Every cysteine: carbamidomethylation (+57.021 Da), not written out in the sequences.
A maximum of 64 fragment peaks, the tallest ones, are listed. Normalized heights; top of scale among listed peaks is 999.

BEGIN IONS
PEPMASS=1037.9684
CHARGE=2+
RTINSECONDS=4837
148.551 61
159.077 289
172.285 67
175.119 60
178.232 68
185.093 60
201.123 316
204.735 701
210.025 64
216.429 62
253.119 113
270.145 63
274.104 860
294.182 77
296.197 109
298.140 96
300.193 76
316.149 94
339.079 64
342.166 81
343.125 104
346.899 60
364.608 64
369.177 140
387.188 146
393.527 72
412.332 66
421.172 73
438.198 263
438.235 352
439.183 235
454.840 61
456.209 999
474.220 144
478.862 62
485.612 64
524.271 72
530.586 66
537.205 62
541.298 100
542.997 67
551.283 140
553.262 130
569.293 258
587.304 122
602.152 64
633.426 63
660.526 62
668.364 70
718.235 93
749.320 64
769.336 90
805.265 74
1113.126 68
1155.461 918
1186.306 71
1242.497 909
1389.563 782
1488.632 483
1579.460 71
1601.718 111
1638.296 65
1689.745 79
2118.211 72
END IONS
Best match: SADLSIVFSPECSEDGSFK
Certainty: 0.99
Runners-up: none close
Elemental formula: C89H135N21O34S
Error: +1.0 ppm
Share of listed intensity explained: 66%
Termini: one end was not made by the enzyme
Residues the ladder does not order: S1-A2, P10-C12, S13-E14, G16-S17, F18-K19
Peaks accounted for:
* 294.182 = y2
* 438.235 = y4
* 553.262 = y5
* 769.336 = y7
* 1155.461 = y10
* 1242.497 = y11
* 1389.563 = y12
* 1488.632 = y13
* 1601.718 = y14
* 159.077 = b2
* 274.104 = b3
* 387.188 = b4
* 474.220 = b5
* 587.304 = b6
* 369.177 = b4-H2O
* 456.209 = b5-H2O
* 569.293 = b6-H2O
* 668.364 = b7-H2O
* 185.093 = int SP
* 201.123 = int LS
* 298.140 = int DLS-H2O
* 300.193 = int SIV
* 316.149 = int DLS
* 718.235 = int PECSED

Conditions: The digesting enzyme was trypsin. Instrument | Q Exactive.